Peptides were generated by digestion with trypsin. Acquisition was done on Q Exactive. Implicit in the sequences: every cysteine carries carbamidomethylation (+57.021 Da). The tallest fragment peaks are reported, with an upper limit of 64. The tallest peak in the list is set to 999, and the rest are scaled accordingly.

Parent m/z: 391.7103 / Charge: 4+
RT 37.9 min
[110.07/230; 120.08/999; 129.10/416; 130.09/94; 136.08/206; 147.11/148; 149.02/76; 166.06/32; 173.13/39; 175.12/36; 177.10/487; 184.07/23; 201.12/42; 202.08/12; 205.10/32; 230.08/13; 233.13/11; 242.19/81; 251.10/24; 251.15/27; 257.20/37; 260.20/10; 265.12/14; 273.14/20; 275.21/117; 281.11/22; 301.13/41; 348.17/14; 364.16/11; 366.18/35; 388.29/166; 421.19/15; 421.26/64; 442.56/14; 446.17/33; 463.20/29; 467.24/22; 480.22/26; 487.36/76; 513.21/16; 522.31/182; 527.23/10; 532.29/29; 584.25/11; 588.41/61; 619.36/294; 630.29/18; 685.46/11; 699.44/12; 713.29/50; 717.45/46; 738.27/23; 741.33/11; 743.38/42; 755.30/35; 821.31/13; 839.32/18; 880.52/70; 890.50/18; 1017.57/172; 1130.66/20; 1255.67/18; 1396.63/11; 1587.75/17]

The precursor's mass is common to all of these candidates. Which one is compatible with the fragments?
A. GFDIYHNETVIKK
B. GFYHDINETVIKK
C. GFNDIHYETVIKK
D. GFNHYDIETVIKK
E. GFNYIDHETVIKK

Answer: C
Matched b and y ion counts: 7 for A, 7 for B, 10 for C, 7 for D and 7 for E.

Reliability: 0.99
Peak annotations:
110.07: imm(H)
120.08: imm(F)
129.10: y1-H2O
130.09: y1-NH3
136.08: imm(Y)
147.11: y1
173.13: internal TV-CO
177.10: a2
201.12: internal TV
202.08: internal ND-CO
205.10: b2
230.08: internal ND
242.19: internal IK
251.15: internal IH
257.20: y2-H2O
275.21: y2
301.13: b3-H2O
366.18: internal DIH
388.29: y3
480.22: internal NDIH
487.36: y4
588.41: y5
699.44: y6-H2O
717.45: y6
880.52: y7
1017.57: y8
1130.66: y9